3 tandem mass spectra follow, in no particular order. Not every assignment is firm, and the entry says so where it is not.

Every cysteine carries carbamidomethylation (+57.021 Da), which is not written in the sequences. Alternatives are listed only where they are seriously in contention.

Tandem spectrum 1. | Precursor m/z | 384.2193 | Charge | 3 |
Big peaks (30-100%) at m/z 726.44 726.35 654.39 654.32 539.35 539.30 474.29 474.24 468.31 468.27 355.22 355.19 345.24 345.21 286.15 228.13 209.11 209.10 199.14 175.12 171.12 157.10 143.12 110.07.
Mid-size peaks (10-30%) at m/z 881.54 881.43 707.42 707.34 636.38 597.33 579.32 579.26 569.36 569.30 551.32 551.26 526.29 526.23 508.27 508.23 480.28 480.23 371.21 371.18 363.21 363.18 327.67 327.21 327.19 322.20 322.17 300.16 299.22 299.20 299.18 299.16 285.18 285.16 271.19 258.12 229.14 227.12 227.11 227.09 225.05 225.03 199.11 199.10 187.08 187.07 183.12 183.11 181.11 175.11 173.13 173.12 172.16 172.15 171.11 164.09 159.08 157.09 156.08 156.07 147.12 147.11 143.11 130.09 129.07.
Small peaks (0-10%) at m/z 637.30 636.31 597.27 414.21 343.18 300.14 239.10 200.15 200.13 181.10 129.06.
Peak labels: Imm-H at 110.07; y1 at 175.12; y2-NH3 at 271.19; y3-H2O at 327.21; y3 at 345.24; y6++ at 355.22
Potential peptides:
  ALEQRHAGLR [90%]
Mods: none; Elemental formula: C48H83N19O14; Precursor error: -0.5 ppm

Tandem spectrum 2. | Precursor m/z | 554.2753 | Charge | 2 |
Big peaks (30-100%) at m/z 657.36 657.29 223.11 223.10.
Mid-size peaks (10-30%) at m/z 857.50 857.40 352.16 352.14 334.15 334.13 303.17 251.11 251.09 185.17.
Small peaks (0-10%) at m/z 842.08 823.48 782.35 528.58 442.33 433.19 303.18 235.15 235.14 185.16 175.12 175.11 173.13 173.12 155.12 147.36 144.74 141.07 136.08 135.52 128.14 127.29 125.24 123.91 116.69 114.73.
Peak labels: Imm-Y at 136.08; y1 at 175.12; a2 at 223.11; b2 at 251.11; y2 at 303.18; b3-H2O at 334.15; b3 at 352.16
Potential peptides:
  SYTVPQEQR [99%]
Mods: none; Elemental formula: C47H74N14O17; Precursor error: +0.4 ppm

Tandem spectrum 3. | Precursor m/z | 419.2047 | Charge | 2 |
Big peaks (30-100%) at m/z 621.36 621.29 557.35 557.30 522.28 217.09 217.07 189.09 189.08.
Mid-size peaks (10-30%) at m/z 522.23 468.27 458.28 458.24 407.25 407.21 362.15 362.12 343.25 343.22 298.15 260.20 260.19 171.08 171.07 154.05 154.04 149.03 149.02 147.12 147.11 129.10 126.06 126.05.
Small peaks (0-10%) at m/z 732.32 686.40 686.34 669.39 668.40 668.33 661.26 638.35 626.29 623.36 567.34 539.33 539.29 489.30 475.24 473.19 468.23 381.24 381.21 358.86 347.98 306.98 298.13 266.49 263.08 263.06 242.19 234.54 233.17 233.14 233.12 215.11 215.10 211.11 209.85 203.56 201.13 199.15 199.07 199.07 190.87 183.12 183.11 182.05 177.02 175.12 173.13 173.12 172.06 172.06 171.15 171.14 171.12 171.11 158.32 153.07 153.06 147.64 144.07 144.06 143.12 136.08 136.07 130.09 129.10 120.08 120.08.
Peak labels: y1-H2O at 129.10; y1-NH3 at 130.09; y1 at 147.12; a2 at 189.09; b2-H2O at 199.07; b2 at 217.09; y2 at 260.20; b3-H2O at 298.15; y3 at 407.25
Potential peptides:
  SEVDM[Oxidation]LK [60%]

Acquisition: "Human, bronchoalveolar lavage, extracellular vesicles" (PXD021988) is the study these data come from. Sample species: Homo sapiens. Case-control proteomics study of bronchoalveolar lavage from patients suspected of lung cancer, asking whether extracellular vesicle proteomes separate lung cancer from non-cancer cases. BAL was fractionated into depleted BAL, large and small extracellular vesicles; this deposit holds large extracellular vesicle runs from one control and one cancer patient. Acellular BAL differential centrifugation and ultracentrifugation with sucrose cushion to isolate vesicles; FASP trypsin digestion; nanoLC C18 50 cm, 120 min, Orbitrap Fusion Lumos DDA HCD, label-free. Digest: trypsin. The experiment used Orbitrap Fusion Lumos as its mass spectrometer.